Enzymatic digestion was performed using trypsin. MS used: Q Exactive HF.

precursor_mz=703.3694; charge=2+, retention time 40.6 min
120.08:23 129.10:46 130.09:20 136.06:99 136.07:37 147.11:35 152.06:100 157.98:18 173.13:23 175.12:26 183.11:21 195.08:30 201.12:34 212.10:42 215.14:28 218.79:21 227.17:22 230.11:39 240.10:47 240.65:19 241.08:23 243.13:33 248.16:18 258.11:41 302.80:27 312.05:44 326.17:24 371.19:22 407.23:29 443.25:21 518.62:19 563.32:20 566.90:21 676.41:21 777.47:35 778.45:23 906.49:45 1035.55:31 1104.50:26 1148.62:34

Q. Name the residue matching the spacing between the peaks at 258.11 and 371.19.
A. A residue mass of 113.08, that of leucine or isoleucine (L/I), matches the observed gap of 113.08.

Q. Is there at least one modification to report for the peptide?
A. The answer is no.

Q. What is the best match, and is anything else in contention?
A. {"QELEETIRPYK": "very high, 99%"}

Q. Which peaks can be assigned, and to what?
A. 129.10: y1-H2O | 130.09: y1-NH3 | 136.07: imm Y | 147.11: y1 | 230.11: a2 | 240.10: b2-H2O | 241.08: b2-NH3 | 258.11: b2 | 371.19: b3 | 407.23: y3 | 563.32: y4 | 676.41: y5 | 777.47: y6 | 906.49: y7 | 1035.55: y8 | 1148.62: y9

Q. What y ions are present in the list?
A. y1, y3, y4, y5, y6, y7, y8 and y9.

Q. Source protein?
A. Protein HflK (hflK, B4F268, Proteus mirabilis), residues 220 to 230.

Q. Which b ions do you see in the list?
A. b2 and b3.